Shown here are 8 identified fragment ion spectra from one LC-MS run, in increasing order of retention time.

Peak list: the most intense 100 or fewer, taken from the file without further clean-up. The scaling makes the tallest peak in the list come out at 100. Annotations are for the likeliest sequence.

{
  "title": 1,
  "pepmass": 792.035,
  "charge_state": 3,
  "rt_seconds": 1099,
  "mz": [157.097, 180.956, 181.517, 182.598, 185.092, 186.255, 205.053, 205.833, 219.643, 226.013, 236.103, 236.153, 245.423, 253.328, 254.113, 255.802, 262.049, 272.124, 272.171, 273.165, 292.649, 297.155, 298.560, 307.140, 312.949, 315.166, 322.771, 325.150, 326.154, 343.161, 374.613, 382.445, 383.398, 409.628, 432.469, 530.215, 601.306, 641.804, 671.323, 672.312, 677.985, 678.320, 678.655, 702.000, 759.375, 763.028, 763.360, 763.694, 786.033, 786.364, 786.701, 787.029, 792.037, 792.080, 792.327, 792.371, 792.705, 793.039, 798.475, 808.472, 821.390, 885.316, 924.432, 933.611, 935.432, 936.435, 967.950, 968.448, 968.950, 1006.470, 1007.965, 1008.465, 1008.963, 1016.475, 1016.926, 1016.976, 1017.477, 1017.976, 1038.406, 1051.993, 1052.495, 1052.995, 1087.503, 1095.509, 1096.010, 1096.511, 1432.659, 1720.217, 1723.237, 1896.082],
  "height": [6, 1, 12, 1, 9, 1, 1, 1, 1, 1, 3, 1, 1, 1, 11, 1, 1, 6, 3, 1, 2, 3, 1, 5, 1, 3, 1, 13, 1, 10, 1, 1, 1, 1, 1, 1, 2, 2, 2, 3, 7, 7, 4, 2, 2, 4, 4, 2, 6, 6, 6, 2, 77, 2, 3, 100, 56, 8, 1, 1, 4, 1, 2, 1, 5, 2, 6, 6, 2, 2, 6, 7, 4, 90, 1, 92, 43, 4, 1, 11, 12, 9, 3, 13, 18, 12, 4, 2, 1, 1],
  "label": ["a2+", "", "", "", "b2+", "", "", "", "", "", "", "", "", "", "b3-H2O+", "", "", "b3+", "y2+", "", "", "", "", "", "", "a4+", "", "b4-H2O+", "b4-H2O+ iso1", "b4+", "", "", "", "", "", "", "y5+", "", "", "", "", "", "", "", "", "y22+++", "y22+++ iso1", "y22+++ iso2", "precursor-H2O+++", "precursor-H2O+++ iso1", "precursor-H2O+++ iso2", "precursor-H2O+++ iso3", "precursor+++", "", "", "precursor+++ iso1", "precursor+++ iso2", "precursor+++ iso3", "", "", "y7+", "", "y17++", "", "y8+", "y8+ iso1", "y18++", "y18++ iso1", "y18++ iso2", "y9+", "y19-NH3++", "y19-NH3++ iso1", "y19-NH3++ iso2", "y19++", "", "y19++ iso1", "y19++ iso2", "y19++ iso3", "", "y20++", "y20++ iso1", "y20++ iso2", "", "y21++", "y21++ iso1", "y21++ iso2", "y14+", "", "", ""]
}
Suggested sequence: SPSAPSMQRPSGNAANGYQSNPR
ID confidence: secure
Cleavages seen: 12 of 22 | Measured neutral mass: 2373.083 Da

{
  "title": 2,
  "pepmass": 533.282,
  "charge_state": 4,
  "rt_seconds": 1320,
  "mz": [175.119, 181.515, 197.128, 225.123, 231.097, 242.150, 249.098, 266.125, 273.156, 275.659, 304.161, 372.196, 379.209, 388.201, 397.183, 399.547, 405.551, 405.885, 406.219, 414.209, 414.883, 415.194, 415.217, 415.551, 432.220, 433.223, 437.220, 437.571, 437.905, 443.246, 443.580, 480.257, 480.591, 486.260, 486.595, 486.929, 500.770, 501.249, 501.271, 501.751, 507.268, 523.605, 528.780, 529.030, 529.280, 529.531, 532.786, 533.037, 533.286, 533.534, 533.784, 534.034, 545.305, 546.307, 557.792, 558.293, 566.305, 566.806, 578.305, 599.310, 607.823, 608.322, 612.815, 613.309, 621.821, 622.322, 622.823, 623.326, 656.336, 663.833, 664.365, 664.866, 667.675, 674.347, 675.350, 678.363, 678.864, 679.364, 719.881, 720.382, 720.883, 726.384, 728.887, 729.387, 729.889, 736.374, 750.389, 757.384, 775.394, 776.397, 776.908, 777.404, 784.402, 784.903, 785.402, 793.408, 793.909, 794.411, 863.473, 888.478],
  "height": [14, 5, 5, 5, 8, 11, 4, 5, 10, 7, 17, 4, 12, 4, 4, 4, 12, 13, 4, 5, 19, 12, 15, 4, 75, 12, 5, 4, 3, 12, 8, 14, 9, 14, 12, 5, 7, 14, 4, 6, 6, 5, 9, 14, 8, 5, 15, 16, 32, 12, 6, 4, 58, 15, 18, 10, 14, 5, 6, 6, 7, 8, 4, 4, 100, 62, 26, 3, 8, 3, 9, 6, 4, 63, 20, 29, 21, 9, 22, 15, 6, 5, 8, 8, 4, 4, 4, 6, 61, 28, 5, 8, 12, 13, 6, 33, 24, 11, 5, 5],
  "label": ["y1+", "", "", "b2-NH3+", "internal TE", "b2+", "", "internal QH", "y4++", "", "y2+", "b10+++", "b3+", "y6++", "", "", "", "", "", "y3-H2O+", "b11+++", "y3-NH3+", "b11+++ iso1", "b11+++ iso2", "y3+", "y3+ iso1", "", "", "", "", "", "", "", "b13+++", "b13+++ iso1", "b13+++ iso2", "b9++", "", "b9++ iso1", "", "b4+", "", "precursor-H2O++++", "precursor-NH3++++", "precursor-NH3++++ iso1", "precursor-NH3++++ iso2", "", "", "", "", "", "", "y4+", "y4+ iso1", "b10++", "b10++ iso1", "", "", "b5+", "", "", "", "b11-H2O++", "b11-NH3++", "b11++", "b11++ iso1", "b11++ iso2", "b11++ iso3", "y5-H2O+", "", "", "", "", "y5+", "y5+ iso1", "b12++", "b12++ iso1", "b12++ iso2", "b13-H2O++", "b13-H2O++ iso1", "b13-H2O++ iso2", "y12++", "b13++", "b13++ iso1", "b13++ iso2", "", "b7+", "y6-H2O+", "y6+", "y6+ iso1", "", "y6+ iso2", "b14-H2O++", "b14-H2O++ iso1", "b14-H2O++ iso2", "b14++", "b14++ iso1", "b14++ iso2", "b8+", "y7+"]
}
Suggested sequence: LQHQATALHNQITEIQER
ID confidence: secure
Cleavages seen: 16 of 17 | Measured neutral mass: 2129.099 Da

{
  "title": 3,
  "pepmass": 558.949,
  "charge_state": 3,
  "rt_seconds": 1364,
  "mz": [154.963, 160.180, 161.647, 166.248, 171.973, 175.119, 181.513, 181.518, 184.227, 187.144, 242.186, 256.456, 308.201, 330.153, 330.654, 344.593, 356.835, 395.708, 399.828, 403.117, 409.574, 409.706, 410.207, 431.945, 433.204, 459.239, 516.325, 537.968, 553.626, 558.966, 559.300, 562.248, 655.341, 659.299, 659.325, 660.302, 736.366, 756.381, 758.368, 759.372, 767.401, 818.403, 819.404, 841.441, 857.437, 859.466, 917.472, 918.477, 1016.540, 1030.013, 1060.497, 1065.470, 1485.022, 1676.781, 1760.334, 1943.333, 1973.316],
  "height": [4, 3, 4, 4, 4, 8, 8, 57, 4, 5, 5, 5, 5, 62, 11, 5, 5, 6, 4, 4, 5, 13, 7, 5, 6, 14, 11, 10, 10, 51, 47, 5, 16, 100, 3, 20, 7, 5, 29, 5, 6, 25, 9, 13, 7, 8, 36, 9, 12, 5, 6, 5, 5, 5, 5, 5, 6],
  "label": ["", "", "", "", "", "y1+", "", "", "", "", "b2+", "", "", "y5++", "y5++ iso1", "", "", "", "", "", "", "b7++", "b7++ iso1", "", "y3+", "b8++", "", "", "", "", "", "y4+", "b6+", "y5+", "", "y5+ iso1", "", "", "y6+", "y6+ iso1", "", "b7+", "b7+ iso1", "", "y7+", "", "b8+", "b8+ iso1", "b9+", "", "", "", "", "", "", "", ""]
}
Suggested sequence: LKSDPNYVVPEEER
ID confidence: secure
Cleavages seen: 8 of 13 | Measured neutral mass: 1673.825 Da

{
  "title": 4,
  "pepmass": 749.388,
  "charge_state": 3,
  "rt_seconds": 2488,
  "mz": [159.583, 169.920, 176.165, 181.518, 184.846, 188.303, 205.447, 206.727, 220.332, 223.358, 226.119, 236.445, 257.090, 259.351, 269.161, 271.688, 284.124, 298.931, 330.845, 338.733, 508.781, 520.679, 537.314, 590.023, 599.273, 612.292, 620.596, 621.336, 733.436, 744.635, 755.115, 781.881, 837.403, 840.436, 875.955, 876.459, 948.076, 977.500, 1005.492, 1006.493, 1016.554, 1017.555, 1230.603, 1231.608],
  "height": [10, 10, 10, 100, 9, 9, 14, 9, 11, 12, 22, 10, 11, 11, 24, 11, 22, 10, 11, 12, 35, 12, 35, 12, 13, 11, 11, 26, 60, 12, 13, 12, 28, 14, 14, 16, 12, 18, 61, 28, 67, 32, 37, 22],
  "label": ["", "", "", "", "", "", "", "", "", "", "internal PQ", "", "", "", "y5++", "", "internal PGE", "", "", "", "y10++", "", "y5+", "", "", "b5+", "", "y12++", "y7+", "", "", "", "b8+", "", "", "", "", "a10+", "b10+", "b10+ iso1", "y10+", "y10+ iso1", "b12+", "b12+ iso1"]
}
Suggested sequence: [Gln->pyro-Glu]-QC[Carbamidomethyl]LARPGAPAPQPGEPVPAPPR
ID confidence: probable
Cleavages seen: 6 of 21 | Measured neutral mass: 2245.142 Da

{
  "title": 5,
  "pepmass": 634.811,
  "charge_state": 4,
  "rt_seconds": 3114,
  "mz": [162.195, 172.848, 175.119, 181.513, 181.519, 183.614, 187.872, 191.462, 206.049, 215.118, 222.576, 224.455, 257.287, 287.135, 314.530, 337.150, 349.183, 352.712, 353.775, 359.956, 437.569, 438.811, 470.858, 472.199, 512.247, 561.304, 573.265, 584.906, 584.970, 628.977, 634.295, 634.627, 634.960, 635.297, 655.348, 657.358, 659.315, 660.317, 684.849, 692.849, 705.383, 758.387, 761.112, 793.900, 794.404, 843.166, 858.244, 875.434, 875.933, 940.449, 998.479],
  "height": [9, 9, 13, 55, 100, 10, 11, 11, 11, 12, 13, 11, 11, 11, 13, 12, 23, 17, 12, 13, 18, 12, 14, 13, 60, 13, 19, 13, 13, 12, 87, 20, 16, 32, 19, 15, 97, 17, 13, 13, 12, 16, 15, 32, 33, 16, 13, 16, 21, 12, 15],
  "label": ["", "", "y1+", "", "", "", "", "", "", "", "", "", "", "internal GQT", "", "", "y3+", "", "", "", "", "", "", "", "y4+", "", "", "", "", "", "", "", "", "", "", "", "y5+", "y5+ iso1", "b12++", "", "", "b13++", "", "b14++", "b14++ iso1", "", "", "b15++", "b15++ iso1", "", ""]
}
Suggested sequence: LFHDLGQTNDKVFAYQFYSSR
ID confidence: probable
Cleavages seen: 8 of 20 | Measured neutral mass: 2535.215 Da

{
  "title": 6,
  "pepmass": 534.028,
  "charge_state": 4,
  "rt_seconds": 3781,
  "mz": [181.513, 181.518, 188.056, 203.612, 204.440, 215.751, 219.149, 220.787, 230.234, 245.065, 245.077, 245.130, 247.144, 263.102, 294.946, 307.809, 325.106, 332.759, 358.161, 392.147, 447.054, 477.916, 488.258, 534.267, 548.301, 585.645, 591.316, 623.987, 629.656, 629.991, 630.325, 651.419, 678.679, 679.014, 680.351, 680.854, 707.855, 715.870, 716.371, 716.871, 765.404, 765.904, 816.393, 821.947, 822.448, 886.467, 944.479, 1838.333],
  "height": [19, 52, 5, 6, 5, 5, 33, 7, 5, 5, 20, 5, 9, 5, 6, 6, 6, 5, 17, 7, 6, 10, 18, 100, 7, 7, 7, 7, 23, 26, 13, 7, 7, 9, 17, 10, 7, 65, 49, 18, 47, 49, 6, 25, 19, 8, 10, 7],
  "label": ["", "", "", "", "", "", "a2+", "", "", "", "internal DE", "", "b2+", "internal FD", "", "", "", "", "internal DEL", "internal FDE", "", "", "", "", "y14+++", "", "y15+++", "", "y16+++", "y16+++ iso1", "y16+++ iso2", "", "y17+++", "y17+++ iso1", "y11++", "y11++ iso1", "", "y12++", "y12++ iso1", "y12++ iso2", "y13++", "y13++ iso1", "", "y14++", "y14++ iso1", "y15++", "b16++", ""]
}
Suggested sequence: VFDELVATGRFELC[Carbamidomethyl]HLAR
ID confidence: probable
Cleavages seen: 8 of 17 | Measured neutral mass: 2132.083 Da

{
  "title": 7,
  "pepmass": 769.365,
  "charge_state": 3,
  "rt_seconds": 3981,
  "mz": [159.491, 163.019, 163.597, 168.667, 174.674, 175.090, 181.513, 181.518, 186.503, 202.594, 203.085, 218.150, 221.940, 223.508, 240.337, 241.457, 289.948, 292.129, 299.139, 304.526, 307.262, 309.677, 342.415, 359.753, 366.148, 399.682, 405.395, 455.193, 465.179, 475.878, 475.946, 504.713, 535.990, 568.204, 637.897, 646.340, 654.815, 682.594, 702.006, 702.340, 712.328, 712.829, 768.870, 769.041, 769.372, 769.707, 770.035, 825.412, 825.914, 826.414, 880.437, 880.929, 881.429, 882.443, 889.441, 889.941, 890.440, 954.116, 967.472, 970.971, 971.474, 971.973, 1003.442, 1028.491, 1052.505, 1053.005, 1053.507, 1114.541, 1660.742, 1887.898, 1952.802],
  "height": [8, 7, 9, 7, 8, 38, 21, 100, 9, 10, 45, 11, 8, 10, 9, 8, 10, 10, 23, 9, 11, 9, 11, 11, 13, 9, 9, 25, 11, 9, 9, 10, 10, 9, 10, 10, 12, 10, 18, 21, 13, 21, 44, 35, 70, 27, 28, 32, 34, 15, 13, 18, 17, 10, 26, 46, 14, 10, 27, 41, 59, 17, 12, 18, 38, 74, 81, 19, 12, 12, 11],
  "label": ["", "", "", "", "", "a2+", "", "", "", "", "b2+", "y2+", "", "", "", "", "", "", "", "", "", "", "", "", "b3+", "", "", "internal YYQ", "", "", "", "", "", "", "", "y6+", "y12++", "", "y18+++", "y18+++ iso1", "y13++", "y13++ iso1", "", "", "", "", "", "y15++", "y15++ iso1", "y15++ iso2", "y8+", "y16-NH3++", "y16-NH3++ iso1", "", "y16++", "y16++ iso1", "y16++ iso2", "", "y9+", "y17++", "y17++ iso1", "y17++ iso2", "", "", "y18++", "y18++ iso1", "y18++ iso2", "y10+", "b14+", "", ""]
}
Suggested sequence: AMYYQIIDGHFSSFDVDVAK
ID confidence: secure
Cleavages seen: 11 of 19 | Measured neutral mass: 2305.073 Da

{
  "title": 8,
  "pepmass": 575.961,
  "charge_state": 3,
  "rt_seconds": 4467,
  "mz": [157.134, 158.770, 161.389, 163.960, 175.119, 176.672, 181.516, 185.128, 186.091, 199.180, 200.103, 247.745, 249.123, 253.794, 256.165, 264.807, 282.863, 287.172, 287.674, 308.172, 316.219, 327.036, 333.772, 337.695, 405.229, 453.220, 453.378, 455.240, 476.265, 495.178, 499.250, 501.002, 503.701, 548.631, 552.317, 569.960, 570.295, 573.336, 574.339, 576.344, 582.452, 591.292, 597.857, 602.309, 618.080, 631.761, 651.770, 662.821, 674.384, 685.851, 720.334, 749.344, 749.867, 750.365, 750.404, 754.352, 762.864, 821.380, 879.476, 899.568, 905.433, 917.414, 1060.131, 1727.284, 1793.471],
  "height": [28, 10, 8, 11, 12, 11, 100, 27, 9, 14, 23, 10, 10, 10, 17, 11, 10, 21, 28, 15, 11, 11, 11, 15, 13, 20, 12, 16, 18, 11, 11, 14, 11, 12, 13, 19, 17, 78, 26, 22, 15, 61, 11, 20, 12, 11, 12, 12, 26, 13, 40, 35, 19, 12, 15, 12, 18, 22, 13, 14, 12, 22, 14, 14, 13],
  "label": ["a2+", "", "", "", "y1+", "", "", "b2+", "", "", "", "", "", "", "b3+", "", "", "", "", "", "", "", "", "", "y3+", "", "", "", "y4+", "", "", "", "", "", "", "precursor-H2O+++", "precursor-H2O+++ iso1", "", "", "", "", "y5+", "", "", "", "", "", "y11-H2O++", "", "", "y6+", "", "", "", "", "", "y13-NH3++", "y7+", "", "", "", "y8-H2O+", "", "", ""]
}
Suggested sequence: ALAQFLFNTEDAMVR
ID confidence: secure
Cleavages seen: 8 of 14 | Measured neutral mass: 1724.861 Da

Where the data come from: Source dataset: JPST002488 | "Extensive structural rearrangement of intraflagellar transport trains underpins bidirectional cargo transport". The sample was sourced from Chlamydomonas reinhardtii. Sample conditions: strain: CC-4422 (dhc1b-3, mt+); genotype: dhc1b-3 temperature-sensitive dynein-2 heavy chain mutant; material: cilia; treatment: 34 °C for 10 hours, in situ DSSO cross-linking; medium: Tris-acetate-phosphate (TAP); extract: DSSO cross-linked peptides, size exclusion chromatography fraction; fraction: SEC C4. The protease here was trypsin. The mass spectrometer used for acquisition was Orbitrap Eclipse.